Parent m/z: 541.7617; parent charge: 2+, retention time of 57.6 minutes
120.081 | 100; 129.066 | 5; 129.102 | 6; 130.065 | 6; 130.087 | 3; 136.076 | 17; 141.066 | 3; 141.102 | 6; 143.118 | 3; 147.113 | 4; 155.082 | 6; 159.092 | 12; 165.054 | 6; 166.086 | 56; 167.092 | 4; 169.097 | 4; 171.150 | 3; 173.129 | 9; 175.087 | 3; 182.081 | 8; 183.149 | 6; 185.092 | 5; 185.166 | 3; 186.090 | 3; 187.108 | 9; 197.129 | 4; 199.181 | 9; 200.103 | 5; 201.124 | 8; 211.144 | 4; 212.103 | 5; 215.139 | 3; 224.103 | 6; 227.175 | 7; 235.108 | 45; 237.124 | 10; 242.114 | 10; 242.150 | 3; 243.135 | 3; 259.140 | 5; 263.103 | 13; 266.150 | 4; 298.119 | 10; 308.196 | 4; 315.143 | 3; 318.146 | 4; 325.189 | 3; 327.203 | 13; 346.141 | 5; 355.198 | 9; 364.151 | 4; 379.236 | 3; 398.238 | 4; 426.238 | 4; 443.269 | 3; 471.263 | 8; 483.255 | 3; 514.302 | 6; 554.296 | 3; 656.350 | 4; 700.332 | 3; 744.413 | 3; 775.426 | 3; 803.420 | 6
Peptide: DFTPSGIAGAF
Certainty: 35%
Marked peaks:
  166.09 y1
  237.12 y2
  263.10 b2
  364.15 b3
  346.14 b3-H2O
  700.33 b7-H2O
  235.11 a2
  129.07 internal AG
  185.09 internal PS
  200.10 internal AGA
  224.10 internal PSG-H2O
  242.11 internal PSG
  242.15 internal GIA
  355.20 internal PSGI
  483.26 internal PSGIAG
  120.08 immonium F

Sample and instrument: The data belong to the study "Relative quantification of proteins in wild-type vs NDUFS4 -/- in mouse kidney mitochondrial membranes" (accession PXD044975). The material is from Mus musculus. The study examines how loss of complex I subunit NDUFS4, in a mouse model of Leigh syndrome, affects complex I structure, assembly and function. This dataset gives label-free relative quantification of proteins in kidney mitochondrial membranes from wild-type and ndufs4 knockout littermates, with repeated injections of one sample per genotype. Sample conditions: material: kidney mitochondrial membranes; genotype: Ndufs4 knockout (-/-); health: Leigh syndrome model; time: age 4-5 weeks. enzyme=trypsin. The mass spectrometer used was Q Exactive HF, with HCD as the fragmentation method.